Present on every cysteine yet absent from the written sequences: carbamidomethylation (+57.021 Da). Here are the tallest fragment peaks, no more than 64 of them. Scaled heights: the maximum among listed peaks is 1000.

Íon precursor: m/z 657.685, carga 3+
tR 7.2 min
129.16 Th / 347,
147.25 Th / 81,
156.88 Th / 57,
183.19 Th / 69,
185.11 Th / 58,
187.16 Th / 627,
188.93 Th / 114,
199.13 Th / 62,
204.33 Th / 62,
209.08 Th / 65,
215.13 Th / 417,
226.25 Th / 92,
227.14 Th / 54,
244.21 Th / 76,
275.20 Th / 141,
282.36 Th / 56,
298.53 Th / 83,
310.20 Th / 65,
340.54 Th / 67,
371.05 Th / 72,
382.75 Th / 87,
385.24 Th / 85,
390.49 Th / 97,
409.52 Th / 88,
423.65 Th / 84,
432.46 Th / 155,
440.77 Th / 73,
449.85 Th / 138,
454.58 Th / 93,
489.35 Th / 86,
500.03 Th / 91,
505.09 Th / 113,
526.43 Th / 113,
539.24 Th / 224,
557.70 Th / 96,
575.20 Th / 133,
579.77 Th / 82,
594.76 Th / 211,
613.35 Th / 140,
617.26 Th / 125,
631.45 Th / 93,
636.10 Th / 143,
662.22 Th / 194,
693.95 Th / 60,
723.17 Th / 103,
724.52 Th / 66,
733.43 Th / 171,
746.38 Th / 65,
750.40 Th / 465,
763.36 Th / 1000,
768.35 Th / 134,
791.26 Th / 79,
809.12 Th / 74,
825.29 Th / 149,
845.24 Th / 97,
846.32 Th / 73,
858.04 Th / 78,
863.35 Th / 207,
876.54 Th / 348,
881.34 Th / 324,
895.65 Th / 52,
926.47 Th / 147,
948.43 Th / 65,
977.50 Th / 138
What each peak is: 275.20 = y2 +KK, 575.20 = y5 +GQD, 662.22 = y6 +S, 763.36 = y7 +T, 876.54 = y8 +I, 977.50 = y9 +T, 809.12 = y15(2+), 768.35 = b7, 881.34 = b8 +L, 791.26 = b15(2+), 129.16 = y1-H2O, 746.38 = y7-NH3, 693.95 = y13-H2O(2+), 209.08 = b2-H2O, 750.40 = b7-H2O, 863.35 = b8-H2O, 199.13 = a2, 539.24 = a5 or b10-H2O(2+)
Sequence: EPKPDSNLLTITSGQDKK
Estimated confidence: firm
Modified residues: none; Chemical formula: C84H143N23O31; Bonds covered: 10 of 17; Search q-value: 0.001; Precursor neutral mass: 1970.033 Da

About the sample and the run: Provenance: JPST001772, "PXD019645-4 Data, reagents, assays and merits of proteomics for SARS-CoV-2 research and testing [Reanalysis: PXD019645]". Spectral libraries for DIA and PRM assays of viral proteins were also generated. The protease here was trypsin. Mass spectrometer used: Orbitrap Fusion Lumos. Fragments were measured at unit resolution, so match them within 0.5 m/z.